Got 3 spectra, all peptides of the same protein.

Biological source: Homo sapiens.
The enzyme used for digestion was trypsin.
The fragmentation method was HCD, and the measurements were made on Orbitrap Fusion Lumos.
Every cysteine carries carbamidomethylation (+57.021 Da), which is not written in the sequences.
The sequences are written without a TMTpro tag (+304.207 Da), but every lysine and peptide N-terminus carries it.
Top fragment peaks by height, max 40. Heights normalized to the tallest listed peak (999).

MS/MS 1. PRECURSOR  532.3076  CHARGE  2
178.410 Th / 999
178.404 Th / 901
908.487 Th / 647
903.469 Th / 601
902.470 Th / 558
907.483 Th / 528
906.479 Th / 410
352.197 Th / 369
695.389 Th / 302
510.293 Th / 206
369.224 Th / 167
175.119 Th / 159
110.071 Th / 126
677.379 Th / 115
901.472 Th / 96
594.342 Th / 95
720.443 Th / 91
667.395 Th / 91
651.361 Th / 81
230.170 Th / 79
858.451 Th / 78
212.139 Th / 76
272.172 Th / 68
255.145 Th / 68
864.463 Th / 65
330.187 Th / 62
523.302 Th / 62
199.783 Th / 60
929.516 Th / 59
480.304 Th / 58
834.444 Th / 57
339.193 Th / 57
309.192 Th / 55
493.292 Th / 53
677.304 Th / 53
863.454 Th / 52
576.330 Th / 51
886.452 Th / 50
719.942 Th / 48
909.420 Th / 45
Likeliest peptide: STTTPPR
Probability correct: 99%
Fragment ions:
- 352.197: y3-NH3+
- 695.389: b4+
- 369.224: y3+
- 175.119: y1+
- 677.379: b4-H2O+
- 594.342: b3+
- 667.395: a4+
- 272.172: y2+
- 255.145: y2-NH3+
- 523.302: prec-H2O++
- 493.292: b2+
- 576.330: b3-H2O+

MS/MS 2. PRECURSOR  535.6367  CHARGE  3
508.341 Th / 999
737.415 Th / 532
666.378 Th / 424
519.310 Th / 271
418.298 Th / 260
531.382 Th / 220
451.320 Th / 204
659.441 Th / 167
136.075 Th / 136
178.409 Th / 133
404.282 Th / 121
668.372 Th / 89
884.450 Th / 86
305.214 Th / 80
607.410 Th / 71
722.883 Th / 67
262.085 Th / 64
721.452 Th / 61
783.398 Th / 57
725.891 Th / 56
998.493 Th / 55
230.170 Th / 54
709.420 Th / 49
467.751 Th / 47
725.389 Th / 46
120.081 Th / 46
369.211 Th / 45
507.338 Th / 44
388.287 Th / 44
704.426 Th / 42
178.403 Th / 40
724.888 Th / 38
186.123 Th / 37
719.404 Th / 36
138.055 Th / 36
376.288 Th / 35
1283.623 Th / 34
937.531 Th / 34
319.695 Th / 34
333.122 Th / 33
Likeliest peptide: LIQYDCGK
Probability correct: 99%
Fragment ions:
- 508.341: y2+
- 418.298: b1+
- 531.382: b2+
- 451.320: y1+
- 659.441: b3+
- 136.075: imm(Y)
- 668.372: y3+
- 305.214: cleaved tag
- 783.398: y4+
- 937.531: b5+

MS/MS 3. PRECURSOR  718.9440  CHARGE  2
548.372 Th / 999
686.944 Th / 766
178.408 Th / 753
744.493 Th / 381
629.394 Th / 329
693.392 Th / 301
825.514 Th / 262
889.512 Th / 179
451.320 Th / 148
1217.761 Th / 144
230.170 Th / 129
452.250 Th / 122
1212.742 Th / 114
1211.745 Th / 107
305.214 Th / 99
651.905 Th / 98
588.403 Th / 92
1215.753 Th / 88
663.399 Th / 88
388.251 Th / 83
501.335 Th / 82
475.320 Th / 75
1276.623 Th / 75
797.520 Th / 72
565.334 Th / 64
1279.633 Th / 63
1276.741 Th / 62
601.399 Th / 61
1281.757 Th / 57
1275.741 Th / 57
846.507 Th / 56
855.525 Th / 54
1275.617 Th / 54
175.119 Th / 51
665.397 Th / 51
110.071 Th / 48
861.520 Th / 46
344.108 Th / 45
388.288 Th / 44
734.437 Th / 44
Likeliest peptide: M(ox)LQPVPK
Probability correct: 99%
Fragment ions:
- 548.372: y2+
- 686.944: prec-CH4SO++
- 744.493: y4+
- 629.394: b3-CH4SO+
- 693.392: b3+
- 825.514: b5-CH4SO+
- 889.512: b5+
- 451.320: y1+
- 452.250: b1+
- 305.214: cleaved tag
- 501.335: b2-CH4SO+
- 565.334: b2+
- 855.525: y5-NH3+
- 665.397: a3+
- 861.520: a5+

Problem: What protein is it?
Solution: Helicase SRCAP (SRCAP, Q6ZRS2).